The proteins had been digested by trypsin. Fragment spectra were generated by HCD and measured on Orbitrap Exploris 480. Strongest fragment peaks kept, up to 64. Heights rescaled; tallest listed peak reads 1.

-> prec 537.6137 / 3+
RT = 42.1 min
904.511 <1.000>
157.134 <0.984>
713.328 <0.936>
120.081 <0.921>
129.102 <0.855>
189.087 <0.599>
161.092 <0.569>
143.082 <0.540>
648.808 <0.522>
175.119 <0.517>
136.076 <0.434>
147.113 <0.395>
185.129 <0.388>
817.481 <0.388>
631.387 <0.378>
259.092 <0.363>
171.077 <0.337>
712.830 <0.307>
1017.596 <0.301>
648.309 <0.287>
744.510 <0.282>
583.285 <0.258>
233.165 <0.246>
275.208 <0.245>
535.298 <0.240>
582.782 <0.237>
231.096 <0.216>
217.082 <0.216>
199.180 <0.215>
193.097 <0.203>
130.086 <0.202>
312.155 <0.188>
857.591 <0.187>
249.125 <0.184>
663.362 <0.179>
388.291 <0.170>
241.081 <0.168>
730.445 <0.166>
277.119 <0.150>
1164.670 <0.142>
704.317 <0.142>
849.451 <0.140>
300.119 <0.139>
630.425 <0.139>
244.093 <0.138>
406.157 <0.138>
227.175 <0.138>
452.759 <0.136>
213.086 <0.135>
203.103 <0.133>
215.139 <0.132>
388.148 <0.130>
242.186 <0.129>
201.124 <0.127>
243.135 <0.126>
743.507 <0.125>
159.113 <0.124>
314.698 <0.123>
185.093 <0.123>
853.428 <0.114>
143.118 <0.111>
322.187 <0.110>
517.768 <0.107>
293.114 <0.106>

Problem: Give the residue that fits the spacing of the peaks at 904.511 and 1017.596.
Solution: It works out to 113.085, which fits leucine or isoleucine (L/I) (residue mass 113.084).

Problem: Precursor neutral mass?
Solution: The calculation (m/z − 1.00728) × 3 returns 1609.819 Da.

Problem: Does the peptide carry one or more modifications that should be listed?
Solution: Nope.

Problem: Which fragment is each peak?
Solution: 147.11 y1 | 275.21 y2 | 388.29 y3 | 730.45 y6 | 817.48 y7 | 904.51 y8 | 452.76 y8++ | 1017.60 y9 | 1164.67 y10 | 189.09 b2 | 129.10 y1-H2O | 130.09 y1-NH3 | 171.08 b2-H2O | 300.12 b3-H2O | 161.09 a2 | 120.08 Imm-F

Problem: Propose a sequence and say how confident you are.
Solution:
  STEEFLSSVNELKK: 99%

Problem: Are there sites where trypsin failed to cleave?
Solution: 1 (after K13).

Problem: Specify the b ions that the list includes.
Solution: b2.